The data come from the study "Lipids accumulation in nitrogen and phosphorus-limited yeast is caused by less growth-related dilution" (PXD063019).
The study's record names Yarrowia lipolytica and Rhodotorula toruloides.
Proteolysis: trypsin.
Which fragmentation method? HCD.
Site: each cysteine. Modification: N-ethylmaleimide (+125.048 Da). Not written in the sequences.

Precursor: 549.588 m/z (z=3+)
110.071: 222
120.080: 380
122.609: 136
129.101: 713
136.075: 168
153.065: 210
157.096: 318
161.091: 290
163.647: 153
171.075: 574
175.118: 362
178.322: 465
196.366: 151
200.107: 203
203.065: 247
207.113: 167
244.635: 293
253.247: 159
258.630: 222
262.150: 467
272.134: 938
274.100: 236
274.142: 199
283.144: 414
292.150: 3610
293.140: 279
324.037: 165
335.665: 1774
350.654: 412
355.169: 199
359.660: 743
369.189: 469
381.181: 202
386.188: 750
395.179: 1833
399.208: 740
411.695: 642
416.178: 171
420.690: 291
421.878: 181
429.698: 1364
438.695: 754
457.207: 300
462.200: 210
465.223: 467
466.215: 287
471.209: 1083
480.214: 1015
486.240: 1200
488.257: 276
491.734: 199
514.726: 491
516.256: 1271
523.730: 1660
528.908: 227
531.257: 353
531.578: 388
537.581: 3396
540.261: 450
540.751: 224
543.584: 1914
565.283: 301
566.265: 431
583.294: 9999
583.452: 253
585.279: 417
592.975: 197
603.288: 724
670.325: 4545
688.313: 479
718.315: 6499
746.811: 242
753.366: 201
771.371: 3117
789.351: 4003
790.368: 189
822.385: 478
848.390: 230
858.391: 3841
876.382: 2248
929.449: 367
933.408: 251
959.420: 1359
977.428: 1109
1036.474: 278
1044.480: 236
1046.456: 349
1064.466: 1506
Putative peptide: RDPFSDASTSPSHSR
How sure: high
Calculated monoisotopic mass: 1645.7445 Da | Intensity explained: 81% | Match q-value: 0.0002 | Observed mass: 1645.742 Da | Order taken from the database: R1-D2
Annotated peaks: immonium H 110.07 | immonium F 120.08 | y1 175.12 | y3++ 200.11 | int. SD 203.07 | b4++ 258.63 | y2 262.15 | b2 272.13 | int. SDA 274.10 | y5-H2O++ 283.14 | y5++ 292.15 | b5-H2O++ 293.14 | y6++ 335.67 | b6-H2O++ 350.65 | b6++ 359.66 | b3 369.19 | y7++ 386.19 | b7++ 395.18 | y3 399.21 | y8++ 429.70 | b8++ 438.70 | y9++ 465.22 | b9-H2O++ 480.21 | y4 486.24 | a4 488.26 | b4 516.26 | b10-H2O++ 523.73 | precursor-H2O+++ 543.58 | y5-H2O 565.28 | y5 583.29 | b5-H2O 585.28 | b5 603.29 | y6 670.33 | y13++ 688.31 | b6 718.32 | y7-H2O 753.37 | y7 771.37 | b7 789.35 | a8 848.39 | y8 858.39 | b8 876.38 | y9 929.45 | b9-H2O 959.42 | b9 977.43 | y10 1044.48 | b10-H2O 1046.46 | b10 1064.47